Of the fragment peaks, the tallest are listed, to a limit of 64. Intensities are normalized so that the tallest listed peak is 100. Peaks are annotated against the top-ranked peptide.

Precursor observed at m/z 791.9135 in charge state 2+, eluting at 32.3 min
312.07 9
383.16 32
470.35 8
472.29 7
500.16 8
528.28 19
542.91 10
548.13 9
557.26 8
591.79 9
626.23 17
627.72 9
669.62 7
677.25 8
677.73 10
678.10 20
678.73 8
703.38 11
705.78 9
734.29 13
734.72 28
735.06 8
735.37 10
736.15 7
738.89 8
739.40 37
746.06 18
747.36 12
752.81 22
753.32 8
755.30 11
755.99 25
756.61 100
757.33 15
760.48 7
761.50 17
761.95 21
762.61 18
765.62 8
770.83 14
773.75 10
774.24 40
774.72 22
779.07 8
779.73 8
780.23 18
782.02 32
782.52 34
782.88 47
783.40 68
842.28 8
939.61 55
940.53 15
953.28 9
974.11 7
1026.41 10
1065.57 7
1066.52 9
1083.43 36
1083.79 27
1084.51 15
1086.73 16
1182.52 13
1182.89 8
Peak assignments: b3-H2O+ (312.07); b4-H2O+ (383.16); y9++ (470.35); a5+ (472.29); b5+ (500.16); y5+ (528.28); b6+ (557.26); b7-H2O+ (626.23); y14++ (678.10); y15++ (734.72); precursor-H2O++ (783.40); y9+ (939.61); y9+ isotope (940.53); y10+ (1026.41); y11-H2O+ (1065.57); y11-NH3+ (1066.52); y11+ (1083.43); y12+ (1182.52)
Best candidate: DLTAVGSPENAPAKGR, probability 99%
Chemical formula: C66H111N21O24
Monoisotopic mass: 1581.8111 Da
Error: +0.9 ppm
Backbone bonds with an ion: 7 of 15
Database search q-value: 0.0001
Order not shown by the fragments: T3-A4, P8-A11, P12-R16

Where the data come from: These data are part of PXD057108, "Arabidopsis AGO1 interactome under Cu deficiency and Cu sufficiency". The specimen is from Arabidopsis thaliana. Sample conditions: strain: Col-0; material: seedlings; time: 12 days growth; extract: Strep-Tactin affinity purification of TST-AGO1 complexes. Proteins were digested with trypsin. Instrument and fragmentation method: Orbitrap Fusion, CID. Expect fragment mass errors of up to 0.5 m/z.